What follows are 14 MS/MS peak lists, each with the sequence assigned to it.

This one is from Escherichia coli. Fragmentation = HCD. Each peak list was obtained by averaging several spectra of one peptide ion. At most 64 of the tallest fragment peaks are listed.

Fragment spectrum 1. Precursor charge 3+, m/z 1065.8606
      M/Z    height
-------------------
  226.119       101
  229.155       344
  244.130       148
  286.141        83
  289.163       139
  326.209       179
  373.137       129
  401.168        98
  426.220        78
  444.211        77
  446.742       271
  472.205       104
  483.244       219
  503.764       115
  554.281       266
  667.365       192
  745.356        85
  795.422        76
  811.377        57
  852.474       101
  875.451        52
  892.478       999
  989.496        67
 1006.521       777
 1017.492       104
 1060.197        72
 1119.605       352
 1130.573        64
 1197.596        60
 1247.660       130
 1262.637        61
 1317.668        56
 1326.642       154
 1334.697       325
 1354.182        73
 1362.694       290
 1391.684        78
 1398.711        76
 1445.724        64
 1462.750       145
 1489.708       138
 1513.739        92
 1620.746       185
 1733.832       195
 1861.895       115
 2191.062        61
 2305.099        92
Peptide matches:
  VADDAPLMERVEYMLQSQINPQLAGHGGR 0.99
Elemental formula: C136H219N41O44S2 | Protein match: Fe/S biogenesis protein NfuA (nfuA, P63020) | Organism: Escherichia coli
Annotation: y3 at 289.163, y4 at 426.220, y5 at 483.244, y6 at 554.281, y7 at 667.365, y8 at 795.422, y9 at 892.478, y9++ at 446.742, y10 at 1006.521, y10++ at 503.764, y11 at 1119.605, y12 at 1247.660, y13 at 1334.697, y14 at 1462.750, y24++ at 1362.694, b3 at 286.141, b4 at 401.168, b5 at 472.205, b11 at 1197.596, b12 at 1326.642, b13 at 1489.708, b13++ at 745.356, b14 at 1620.746, b15 at 1733.832, b16 at 1861.895, y9-NH3 at 875.451, y10-NH3 at 989.496, y13-NH3 at 1317.668, y14-NH3 at 1445.724, y24-NH3++ at 1354.182, a5 at 444.211, prec-NH3+++ at 1060.197, int PQ at 226.119, int ADDA at 373.137

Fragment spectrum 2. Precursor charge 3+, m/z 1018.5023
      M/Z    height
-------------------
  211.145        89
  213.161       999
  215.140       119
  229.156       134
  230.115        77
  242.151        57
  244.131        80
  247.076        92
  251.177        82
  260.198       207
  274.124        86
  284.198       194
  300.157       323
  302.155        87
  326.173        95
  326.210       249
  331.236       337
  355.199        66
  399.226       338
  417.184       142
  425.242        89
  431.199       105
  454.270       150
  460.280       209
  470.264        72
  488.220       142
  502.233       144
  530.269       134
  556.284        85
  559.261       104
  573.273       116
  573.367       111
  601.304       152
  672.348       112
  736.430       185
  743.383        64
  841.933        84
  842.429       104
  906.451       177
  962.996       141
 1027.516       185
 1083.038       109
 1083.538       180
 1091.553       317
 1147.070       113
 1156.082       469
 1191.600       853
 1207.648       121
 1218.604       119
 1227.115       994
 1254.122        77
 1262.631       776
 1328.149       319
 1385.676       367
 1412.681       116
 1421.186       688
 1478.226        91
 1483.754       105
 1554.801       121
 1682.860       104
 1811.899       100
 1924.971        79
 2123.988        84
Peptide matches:
  VLADMAAAEQELEQAFERWEYLEALK 0.99
Elemental formula: C137H209N33O44S | Protein match: ATP-binding protein Uup (uup, P43672) | Organism: Escherichia coli
Annotation: y2 at 260.198, y3 at 331.236, y4 at 460.280, y5 at 573.367, y6 at 736.430, y9 at 1207.648, y11 at 1483.754, y12 at 1554.801, y13 at 1682.860, y13++ at 841.933, y14 at 1811.899, y14++ at 906.451, y15 at 1924.971, y15++ at 962.996, y16++ at 1027.516, y17++ at 1091.553, y18++ at 1156.082, y19++ at 1191.600, y20++ at 1227.115, y21++ at 1262.631, y22++ at 1328.149, y23++ at 1385.676, y24++ at 1421.186, b2 at 213.161, b3 at 284.198, b4 at 399.226, b5 at 530.269, b6 at 601.304, b7 at 672.348, b8 at 743.383, y17-NH3++ at 1083.038, y18-H2O++ at 1147.070, y20-NH3++ at 1218.604, y21-NH3++ at 1254.122, y24-NH3++ at 1412.681, int DM at 247.076, int MAA at 274.124, int LAD at 300.157, int LADM at 431.199, y13++ M+1 at 842.429, y17-NH3++ M+1 at 1083.538

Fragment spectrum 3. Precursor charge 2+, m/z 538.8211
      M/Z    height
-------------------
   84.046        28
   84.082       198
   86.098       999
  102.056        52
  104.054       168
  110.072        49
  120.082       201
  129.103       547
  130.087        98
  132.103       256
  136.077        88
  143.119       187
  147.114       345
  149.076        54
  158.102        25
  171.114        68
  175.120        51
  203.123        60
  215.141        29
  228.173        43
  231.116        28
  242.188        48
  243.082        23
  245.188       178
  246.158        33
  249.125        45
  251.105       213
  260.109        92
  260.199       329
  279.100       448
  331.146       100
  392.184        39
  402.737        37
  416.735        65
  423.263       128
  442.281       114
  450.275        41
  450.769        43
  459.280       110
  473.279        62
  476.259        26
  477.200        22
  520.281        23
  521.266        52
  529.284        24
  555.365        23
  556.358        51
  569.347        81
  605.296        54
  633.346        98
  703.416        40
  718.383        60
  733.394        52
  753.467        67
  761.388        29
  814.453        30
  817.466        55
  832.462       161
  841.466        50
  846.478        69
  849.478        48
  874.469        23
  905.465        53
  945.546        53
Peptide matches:
  VKKAEFELL 0.99
Elemental formula: C51H85N11O14
Annotation: y1 at 132.103, y2 at 245.188, y7 at 849.478, b2 at 228.173, b6 at 703.416, b7 at 832.462, b7++ at 416.735, b8 at 945.546, b8++ at 473.279, b7-H2O at 814.453, int KAEF at 476.259, int AEFE at 477.200, imm(E-H2O) at 84.046, imm(K-NH3) at 84.082, imm(L/I) at 86.098, imm(E) at 102.056, imm(F) at 120.082

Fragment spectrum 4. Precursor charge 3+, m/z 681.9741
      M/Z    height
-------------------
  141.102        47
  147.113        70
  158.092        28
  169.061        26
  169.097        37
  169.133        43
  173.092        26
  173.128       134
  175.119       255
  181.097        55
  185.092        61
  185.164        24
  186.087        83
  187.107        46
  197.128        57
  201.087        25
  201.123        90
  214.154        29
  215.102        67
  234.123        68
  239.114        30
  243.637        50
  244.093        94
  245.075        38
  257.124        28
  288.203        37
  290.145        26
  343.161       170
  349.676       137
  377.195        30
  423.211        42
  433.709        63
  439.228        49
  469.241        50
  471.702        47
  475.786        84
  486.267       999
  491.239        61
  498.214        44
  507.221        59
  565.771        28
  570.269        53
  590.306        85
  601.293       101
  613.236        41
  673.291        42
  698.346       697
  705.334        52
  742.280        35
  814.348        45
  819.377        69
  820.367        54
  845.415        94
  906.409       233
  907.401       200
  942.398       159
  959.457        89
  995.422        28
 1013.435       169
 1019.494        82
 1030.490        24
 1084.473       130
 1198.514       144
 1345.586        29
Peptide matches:
  TVTHMQDEAAN(deam)FPDPVDR 0.99
Elemental formula: C86H130N24O32S | Protein match: RNA polymerase-binding transcription factor DksA (dksA, P0ABS1) | Organism: Escherichia coli
Annotation: y1 at 175.119, y2 at 290.145, y4 at 486.267, y4++ at 243.637, y5 at 601.293, y7 at 845.415, y7++ at 423.211, b2 at 201.123, b4 at 439.228, b5 at 570.269, b8 at 942.398, b8++ at 471.702, b9 at 1013.435, b9++ at 507.221, b10 at 1084.473, y1-NH3 at 158.092, y4-NH3 at 469.241, b9-H2O at 995.422, b9-H2O++ at 498.214, a2 at 173.128, int PV-CO at 169.133, int EA-CO at 173.092, int VD-CO at 187.107, int PV at 197.128, int EA at 201.087, int VD at 215.102, int TH at 239.114, int QD at 244.093, int DE at 245.075

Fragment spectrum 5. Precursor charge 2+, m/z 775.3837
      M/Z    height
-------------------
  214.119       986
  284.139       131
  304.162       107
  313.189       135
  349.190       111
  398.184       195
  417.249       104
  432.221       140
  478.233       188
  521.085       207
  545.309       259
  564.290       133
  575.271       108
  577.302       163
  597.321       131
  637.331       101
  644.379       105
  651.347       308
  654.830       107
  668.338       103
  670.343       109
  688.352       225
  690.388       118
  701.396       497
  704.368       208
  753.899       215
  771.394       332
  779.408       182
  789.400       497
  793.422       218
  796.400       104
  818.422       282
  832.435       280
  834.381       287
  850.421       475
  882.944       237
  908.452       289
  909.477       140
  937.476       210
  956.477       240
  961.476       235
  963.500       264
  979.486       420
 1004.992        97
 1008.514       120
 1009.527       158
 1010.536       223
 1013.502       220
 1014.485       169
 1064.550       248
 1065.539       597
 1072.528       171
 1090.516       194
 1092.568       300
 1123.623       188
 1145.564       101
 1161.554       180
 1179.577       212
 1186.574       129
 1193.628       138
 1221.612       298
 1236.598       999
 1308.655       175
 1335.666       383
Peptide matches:
  VN(deam)VGDTLC(cam)IVEAMK 0.99
Elemental formula: C65H112N16O23S2 | Protein match: Biotin carboxyl carrier protein of acetyl-CoA carboxylase (accB, P0ABD8) | Organism: Escherichia coli
Annotation: y3 at 349.190, y4 at 478.233, y5 at 577.302, y6 at 690.388, y7 at 850.421, y8 at 963.500, y9 at 1064.550, y10 at 1179.577, y11 at 1236.598, y12 at 1335.666, y12++ at 668.338, b10 at 1072.528, y10-H2O at 1161.554

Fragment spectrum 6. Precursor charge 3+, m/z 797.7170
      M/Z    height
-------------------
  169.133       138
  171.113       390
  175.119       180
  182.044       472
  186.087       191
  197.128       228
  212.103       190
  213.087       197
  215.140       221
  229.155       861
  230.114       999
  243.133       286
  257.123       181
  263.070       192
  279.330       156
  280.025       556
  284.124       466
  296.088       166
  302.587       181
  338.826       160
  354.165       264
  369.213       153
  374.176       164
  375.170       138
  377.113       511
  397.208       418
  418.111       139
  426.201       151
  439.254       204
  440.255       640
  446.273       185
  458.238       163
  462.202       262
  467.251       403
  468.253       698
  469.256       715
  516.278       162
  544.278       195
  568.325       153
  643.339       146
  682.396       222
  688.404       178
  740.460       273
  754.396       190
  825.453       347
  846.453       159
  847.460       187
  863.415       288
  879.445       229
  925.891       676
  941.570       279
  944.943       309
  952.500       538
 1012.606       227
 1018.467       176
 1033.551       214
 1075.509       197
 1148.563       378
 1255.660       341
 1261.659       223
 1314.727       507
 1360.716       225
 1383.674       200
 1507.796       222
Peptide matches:
  VAANFYDQVENEWHLEAISR 0.90
Elemental formula: C107H155N29O34
Annotation: y1 at 175.119, y4 at 446.273, y6 at 688.404, y7 at 825.453, y11 at 1383.674, y14++ at 863.415, y15++ at 944.943, y16++ at 1018.467, y17++ at 1075.509, b2 at 171.113

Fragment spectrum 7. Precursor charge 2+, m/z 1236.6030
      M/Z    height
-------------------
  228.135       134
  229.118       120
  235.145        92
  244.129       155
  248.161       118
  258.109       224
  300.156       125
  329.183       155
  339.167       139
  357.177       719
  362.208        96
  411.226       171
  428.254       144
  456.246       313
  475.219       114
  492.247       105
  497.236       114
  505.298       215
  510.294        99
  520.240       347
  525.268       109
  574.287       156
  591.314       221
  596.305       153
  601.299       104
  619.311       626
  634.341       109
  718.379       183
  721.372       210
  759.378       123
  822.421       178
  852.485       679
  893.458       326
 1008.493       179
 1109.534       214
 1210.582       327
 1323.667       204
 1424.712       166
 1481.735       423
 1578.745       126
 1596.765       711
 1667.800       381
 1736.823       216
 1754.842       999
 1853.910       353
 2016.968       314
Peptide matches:
  VGAEVYVSAN(deam)GTLTTDATSEGTVTK 0.99
Elemental formula: C104H170N26O43
Annotation: y2 at 248.161, y5 at 505.298, y6 at 634.341, y7 at 721.372, y8 at 822.421, y9 at 893.458, y10 at 1008.493, y11 at 1109.534, y12 at 1210.582, y13 at 1323.667, y14 at 1424.712, y15 at 1481.735, y16 at 1596.765, y17 at 1667.800, y18 at 1754.842, y19 at 1853.910, y20 at 2016.968, b3 at 228.135, b4 at 357.177, b5 at 456.246, b6 at 619.311, b7 at 718.379, y16-H2O at 1578.745, y18-H2O at 1736.823, b4-H2O at 339.167, b6-H2O at 601.299, a4 at 329.183, a5 at 428.254, a6 at 591.314, int EV at 229.118, int GAE at 258.109, int AEV at 300.156, int VYV at 362.208

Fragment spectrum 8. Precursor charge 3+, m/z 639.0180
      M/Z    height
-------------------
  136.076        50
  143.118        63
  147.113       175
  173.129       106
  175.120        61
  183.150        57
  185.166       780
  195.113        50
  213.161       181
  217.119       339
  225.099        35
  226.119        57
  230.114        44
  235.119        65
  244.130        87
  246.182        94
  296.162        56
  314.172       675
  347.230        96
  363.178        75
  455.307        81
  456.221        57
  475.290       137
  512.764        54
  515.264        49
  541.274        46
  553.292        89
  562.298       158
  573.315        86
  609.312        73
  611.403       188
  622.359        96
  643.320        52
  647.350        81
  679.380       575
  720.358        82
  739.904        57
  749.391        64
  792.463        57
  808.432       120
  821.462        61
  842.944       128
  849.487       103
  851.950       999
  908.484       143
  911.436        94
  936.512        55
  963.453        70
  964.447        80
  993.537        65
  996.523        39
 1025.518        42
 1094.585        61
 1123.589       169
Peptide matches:
  VISHRVETGSGIGFGATVK 0.99
Elemental formula: C84H139N25O26 | Protein match: ATP-dependent Clp protease ATP-binding subunit ClpX (clpX, P0A6H1) | Organism: Escherichia coli
Annotation: y1 at 147.113, y2 at 246.182, y3 at 347.230, y5 at 475.290, y6 at 622.359, y7 at 679.380, y8 at 792.463, y9 at 849.487, y10 at 936.512, y11 at 993.537, y12 at 1094.585, y15++ at 739.904, y16++ at 808.432, y17++ at 851.950, y18++ at 908.484, b2 at 213.161, b7 at 821.462, b11 at 1123.589, b11++ at 562.298, b13++ at 647.350, b15++ at 749.391, y17-H2O++ at 842.944, b11-H2O++ at 553.292, a2 at 185.166, int SH at 225.099, int GAT at 230.114

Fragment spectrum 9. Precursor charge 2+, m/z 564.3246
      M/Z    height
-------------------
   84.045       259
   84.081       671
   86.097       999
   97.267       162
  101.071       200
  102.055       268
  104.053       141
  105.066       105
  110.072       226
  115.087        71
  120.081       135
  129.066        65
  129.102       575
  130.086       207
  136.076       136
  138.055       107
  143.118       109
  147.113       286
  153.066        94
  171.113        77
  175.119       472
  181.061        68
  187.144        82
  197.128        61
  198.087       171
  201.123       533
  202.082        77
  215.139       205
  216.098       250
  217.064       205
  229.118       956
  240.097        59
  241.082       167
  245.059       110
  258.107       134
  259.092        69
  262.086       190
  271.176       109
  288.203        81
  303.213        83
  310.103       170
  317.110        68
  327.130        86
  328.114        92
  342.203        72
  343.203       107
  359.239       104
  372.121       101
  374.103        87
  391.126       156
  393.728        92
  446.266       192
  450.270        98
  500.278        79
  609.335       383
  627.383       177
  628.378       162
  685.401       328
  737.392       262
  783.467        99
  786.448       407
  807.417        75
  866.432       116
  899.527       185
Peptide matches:
  VEITGPVERK 0.99
Elemental formula: C49H86N14O16 | Protein match: Malate synthase A (aceB, P08997) | Organism: Escherichia coli
Annotation: y1 at 147.113, y2 at 303.213, y5 at 628.378, y6 at 685.401, y6++ at 343.203, y7 at 786.448, y7++ at 393.728, y8 at 899.527, y8++ at 450.270, b2 at 229.118, b3 at 342.203, b5 at 500.278, y1-H2O at 129.102, y1-NH3 at 130.086, b8-H2O at 807.417, a2 at 201.123, imm(E-H2O) at 84.045, imm(K-NH3) at 84.081, imm(L/I) at 86.097, imm(E) at 102.055

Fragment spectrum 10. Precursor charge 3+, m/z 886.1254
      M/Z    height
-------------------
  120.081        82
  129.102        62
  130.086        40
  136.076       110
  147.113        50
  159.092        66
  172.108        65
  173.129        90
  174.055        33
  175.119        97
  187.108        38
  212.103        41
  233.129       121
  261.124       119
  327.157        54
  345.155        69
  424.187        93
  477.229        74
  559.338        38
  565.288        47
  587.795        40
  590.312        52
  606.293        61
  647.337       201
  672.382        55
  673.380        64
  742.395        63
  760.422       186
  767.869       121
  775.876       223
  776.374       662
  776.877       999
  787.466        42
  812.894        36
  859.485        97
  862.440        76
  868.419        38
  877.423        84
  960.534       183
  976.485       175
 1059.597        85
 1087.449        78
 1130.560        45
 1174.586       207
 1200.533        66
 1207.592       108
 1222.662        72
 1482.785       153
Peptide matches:
  VSGGYRIENPTPYYVTVIGLGGSEK 0.99
Elemental formula: C120H186N30O38
Annotation: y1 at 147.113, y5 at 477.229, y6 at 590.312, y7 at 647.337, y8 at 760.422, y9 at 859.485, y10 at 960.534, y11 at 1059.597, y12 at 1222.662, y14 at 1482.785, b2 at 187.108, b8 at 862.440, b9 at 976.485, b11 at 1174.586, b11++ at 587.795, y1-H2O at 129.102, y1-NH3 at 130.086, int PYY at 424.187, imm(Y) at 136.076

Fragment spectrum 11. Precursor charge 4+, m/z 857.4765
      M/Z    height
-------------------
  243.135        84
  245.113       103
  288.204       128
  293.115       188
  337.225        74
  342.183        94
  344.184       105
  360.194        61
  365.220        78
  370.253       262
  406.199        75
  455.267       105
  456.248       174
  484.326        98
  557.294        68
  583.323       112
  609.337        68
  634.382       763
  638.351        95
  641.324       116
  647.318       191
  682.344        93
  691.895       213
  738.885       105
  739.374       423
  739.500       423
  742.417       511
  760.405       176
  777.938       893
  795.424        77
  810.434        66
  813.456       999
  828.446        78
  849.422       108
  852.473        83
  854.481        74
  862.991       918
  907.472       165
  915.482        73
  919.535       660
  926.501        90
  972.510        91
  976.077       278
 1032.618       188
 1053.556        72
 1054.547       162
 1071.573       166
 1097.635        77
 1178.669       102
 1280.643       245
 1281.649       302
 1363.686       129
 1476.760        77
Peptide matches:
  VQEVTASLSGVYELILVAATDGTLAADVRPLVR 0.99
Elemental formula: C152H256N40O49 | Protein match: Metalloprotease TldD (tldD, P0AGG8) | Organism: Escherichia coli
Annotation: y4 at 484.326, y6 at 739.500, y6++ at 370.253, y12++ at 634.382, y13++ at 691.895, y14++ at 742.417, y15++ at 777.938, y16++ at 813.456, y17++ at 862.991, y18++ at 919.535, y19++ at 976.077, y20++ at 1032.618, y22++ at 1178.669, b4 at 456.248, b5 at 557.294, b8 at 828.446, b9 at 915.482, b10 at 972.510, b11 at 1071.573, b13 at 1363.686, b14 at 1476.760, y17-NH3++ at 854.481, b8-H2O at 810.434, b11-H2O at 1053.556, b11-NH3 at 1054.547, int EL at 243.135, int YE at 293.115, int YEL at 406.199

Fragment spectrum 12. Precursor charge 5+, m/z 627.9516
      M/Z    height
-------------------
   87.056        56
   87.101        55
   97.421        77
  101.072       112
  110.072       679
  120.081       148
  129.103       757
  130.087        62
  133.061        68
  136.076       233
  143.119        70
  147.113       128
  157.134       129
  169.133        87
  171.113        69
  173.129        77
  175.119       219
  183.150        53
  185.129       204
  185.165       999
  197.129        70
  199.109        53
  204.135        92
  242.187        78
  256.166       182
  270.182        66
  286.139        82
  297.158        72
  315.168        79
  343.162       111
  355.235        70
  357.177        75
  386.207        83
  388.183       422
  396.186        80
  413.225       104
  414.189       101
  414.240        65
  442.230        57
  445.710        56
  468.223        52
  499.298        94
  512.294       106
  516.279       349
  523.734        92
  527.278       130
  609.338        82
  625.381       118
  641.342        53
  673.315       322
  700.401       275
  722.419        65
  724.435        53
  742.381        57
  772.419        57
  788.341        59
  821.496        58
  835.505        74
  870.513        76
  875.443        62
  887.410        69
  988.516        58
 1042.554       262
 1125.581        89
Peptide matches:
  VRQQESFIHHIQIGRELN(deam)KPVIVHTR 0.90
Elemental formula: C139H227N45O38 | Protein match: Uncharacterized metal-dependent hydrolase YcfH (ycfH, P0AFQ7) | Organism: Escherichia coli
Annotation: y1 at 175.119, y3 at 413.225, y5 at 625.381, y6 at 724.435, y7 at 821.496, b4 at 512.294, b5 at 641.342, b7 at 875.443, b8 at 988.516, b9 at 1125.581, b19+++ at 772.419, b2-NH3++ at 120.081, int IQI at 355.235, imm(Q) at 101.072, imm(H) at 110.072

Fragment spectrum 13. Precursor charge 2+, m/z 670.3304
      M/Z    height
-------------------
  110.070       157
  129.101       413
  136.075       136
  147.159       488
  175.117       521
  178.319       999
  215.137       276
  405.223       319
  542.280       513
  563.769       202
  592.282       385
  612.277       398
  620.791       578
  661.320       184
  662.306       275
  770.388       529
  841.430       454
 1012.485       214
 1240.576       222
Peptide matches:
  VGGGGGNAVEHMVR 0.99
Elemental formula: C54H90N20O18S | Protein match: Cell division protein FtsZ (ftsZ, P0A9A6) | Organism: Escherichia coli
Annotation: y1 at 175.117, y3 at 405.223, y4 at 542.280, y6 at 770.388, y7 at 841.430, y9 at 1012.485, y11++ at 563.769, y12++ at 592.282, y13 at 1240.576, y13++ at 620.791, y13-NH3++ at 612.277, a2 at 129.101, prec-H2O++ at 661.320, imm(H) at 110.070

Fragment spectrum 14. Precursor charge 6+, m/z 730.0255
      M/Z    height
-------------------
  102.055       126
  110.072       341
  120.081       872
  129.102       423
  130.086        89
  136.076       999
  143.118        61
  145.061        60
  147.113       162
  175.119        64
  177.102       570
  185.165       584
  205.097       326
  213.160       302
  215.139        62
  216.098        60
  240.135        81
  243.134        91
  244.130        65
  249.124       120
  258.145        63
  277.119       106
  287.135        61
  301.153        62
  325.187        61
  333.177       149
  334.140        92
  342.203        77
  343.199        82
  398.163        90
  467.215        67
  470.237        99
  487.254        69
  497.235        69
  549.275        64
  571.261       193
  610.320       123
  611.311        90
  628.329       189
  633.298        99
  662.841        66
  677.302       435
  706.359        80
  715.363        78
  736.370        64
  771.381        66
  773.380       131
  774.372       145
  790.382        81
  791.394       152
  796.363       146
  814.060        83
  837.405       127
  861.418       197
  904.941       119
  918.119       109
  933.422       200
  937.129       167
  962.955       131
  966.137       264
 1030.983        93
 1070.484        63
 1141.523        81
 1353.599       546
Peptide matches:
  VIEANTYLSGVGFESGGLAAAHAVHN(deam)GLTAIPDAHHYYHGEK 0.90
Elemental formula: C196H288N54O61 | Protein match: Glycerol dehydrogenase (gldA, P0A9S5) | Organism: Escherichia coli
Annotation: y1 at 147.113, y3 at 333.177, y4 at 470.237, y5 at 633.298, y6 at 796.363, y7 at 933.422, y7++ at 467.215, y8 at 1070.484, y9 at 1141.523, y9++ at 571.261, y11 at 1353.599, y11++ at 677.302, y16++ at 904.941, y18++ at 1030.983, y23+++ at 837.405, b2 at 213.160, b3 at 342.203, b6 at 628.329, b7 at 791.394, y1-H2O at 129.102, y1-NH3 at 130.086, y2-H2O at 258.145, b6-H2O at 610.320, b7-H2O at 773.380, b7-NH3 at 774.372, a2 at 185.165, int SG at 145.061, int GF-CO at 177.102, int GF at 205.097, int LT at 215.139, int NT at 216.098, int IE at 243.134, int SGV at 244.130, int FE-CO at 249.124, int FE at 277.119, int ANT at 287.135, int SGVG at 301.153, int GFE at 334.140, int GLTA at 343.199, imm(E) at 102.055, imm(H) at 110.072, imm(F) at 120.081, imm(Y) at 136.076